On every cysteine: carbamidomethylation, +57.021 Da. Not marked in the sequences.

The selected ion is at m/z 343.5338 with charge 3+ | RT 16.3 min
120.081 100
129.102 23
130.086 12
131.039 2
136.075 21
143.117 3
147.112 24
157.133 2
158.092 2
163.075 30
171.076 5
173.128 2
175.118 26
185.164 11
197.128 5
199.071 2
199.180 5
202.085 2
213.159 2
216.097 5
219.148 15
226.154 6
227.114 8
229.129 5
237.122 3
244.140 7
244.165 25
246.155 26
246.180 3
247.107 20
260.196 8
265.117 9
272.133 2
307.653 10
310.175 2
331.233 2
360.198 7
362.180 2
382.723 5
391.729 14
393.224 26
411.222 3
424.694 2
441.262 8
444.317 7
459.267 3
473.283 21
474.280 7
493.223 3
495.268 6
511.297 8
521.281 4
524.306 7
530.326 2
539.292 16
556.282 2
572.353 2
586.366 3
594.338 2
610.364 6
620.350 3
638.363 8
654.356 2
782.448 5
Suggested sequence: FVSRPPTPK
Confidence in the match: probable
Lower-ranked matches: none
Chemical formula: C48H77N13O12 | Calculated monoisotopic mass: 1027.5815 Da | Bond coverage: 4 of 8 | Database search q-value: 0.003 | Source protein: Probable JmjC domain-containing histone demethylation protein 2C (JMJD1C, Q15652) | Species: Homo sapiens | Order not shown by the fragments: S3-T7
Fragment matches:
120.081 100 imm(F)
129.102 23 y1-H2O
130.086 12 y1-NH3
131.039 2 ?
136.075 21 ?
143.117 3 ?
147.112 24 y1
157.133 2 ?
158.092 2 ?
163.075 30 ?
171.076 5 ?
173.128 2 ?
175.118 26 ?
185.164 11 ?
197.128 5 ?
199.071 2 ?
199.180 5 ?
202.085 2 ?
213.159 2 ?
216.097 5 ?
219.148 15 a2
226.154 6 y2-H2O
227.114 8 ?
229.129 5 ?
237.122 3 ?
244.140 7 ?
244.165 25 y2
246.155 26 ?
246.180 3 ?
247.107 20 ?
260.196 8 ?
265.117 9 ?
272.133 2 ?
307.653 10 ?
310.175 2 ?
331.233 2 ?
360.198 7 ?
362.180 2 ?
382.723 5 y7-H2O++
391.729 14 y7++
393.224 26 ?
411.222 3 ?
424.694 2 ?
441.262 8 y8++
444.317 7 ?
459.267 3 ?
473.283 21 ?
474.280 7 ?
493.223 3 ?
495.268 6 ?
511.297 8 ?
521.281 4 ?
524.306 7 ?
530.326 2 ?
539.292 16 ?
556.282 2 ?
572.353 2 ?
586.366 3 ?
594.338 2 ?
610.364 6 ?
620.350 3 ?
638.363 8 ?
654.356 2 ?
782.448 5 y7

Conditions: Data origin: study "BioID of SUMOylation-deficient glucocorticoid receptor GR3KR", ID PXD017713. Species of origin: Homo sapiens. Experimental condition: strain: Flp-In 293 T-REx; material: cells; genotype: BirA*-GR3KR SUMOylation-deficient glucocorticoid receptor (K277,293,703R), tetracycline-inducible; treatment: dexamethasone; time: 6 h; extract: Strep-Tactin biotin pull-down. Cleavage enzyme: trypsin. Setup: LTQ Orbitrap Elite, HCD.